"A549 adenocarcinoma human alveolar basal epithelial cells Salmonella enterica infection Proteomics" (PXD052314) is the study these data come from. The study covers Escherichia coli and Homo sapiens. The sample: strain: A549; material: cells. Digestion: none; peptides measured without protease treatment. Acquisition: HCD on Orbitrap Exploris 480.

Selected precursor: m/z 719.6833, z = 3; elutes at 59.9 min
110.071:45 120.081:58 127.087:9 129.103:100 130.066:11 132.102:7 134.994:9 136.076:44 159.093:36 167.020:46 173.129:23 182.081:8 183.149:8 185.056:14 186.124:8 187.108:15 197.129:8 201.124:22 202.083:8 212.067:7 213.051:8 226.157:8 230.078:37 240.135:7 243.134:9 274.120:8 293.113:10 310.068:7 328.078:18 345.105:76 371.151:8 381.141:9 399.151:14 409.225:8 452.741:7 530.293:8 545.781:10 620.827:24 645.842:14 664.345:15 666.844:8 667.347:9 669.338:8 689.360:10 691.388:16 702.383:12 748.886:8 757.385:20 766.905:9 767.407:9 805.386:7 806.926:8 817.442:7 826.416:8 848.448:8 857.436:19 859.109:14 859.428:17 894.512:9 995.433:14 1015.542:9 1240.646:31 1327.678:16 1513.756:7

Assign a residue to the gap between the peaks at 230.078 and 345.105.
The interval measures 115.027 and matches aspartate (D), residue mass 115.027.

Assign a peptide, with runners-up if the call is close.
{"DNDVTVWSPQGRIHQIEY": "99%"}

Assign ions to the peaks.
110.07 = immonium H, 136.08 = immonium Y, 159.09 = immonium W, 173.13 = internal VT-28, 182.08 = y1, 201.12 = internal VT, 202.08 = a2, 212.07 = b2-18, 213.05 = b2-17, 230.08 = b2, 243.13 = internal IE, 274.12 = internal WS, 293.11 = y2-18, 328.08 = b3-17, 345.11 = b3, 620.83 = y10(2+), 664.35 = y11(2+), 757.39 = y12(2+), 806.93 = y13(2+), 857.44 = y14(2+), 1015.54 = y8, 1240.65 = y10, 1327.68 = y11, 1513.76 = y12

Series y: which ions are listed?
y1, y8, y10, y11, y12, y13 and y14.